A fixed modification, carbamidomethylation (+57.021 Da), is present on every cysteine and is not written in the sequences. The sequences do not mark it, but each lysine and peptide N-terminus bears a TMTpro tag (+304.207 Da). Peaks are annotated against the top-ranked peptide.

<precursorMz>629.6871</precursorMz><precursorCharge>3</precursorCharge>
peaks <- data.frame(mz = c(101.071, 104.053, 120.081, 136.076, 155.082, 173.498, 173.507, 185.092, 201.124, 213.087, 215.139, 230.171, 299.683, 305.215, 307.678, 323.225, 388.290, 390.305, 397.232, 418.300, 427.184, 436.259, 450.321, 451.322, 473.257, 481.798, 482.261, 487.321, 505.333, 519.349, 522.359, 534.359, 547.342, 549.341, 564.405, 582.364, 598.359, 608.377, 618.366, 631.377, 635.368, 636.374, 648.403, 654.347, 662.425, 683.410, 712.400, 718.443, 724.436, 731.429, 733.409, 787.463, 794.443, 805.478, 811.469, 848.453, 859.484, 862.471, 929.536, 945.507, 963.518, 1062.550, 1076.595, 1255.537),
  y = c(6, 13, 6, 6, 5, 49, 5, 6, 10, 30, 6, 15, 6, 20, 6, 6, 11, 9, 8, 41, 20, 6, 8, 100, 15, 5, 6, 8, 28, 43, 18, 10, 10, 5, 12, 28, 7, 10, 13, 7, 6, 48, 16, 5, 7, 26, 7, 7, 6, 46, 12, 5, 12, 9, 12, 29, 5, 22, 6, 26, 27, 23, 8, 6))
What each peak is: 451.322 y1+; 582.364 y2+; 683.410 y3+; 811.469 y4+; 418.300 b1+; 519.349 b2+; 731.429 b4+; 862.471 b5+; 963.518 b6+; 1076.595 b7+; 794.443 y4-NH3+; 397.232 y4-H2O++; 945.507 b6-H2O+; 390.305 a1+; 185.092 internal-PD-CO; 213.087 internal-PD; 215.139 internal-TL; 101.071 Q immonium; 104.053 M immonium; 305.215 intact tag
Best candidate: ITPDMTLQTMK (90%)
Chemical formula: C70[13C]14H145N15[15N]4O24S2 | Matched intensity: 49% | Bonds covered: 9 of 10 | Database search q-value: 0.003 | Protein: E3 SUMO-protein ligase RanBP2 (Ranbp2, Q9ERU9) | Position in protein: 2223-2233 | Stretches of unproven order: P3-D4

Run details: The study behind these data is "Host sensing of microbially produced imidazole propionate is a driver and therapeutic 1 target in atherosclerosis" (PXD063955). The material is from Mus musculus. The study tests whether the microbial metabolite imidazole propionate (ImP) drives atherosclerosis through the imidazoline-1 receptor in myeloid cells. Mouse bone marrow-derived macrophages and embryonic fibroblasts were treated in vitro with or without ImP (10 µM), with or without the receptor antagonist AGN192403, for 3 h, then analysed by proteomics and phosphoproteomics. Digest: trypsin. Fragmentation: HCD; instrument: Orbitrap Fusion.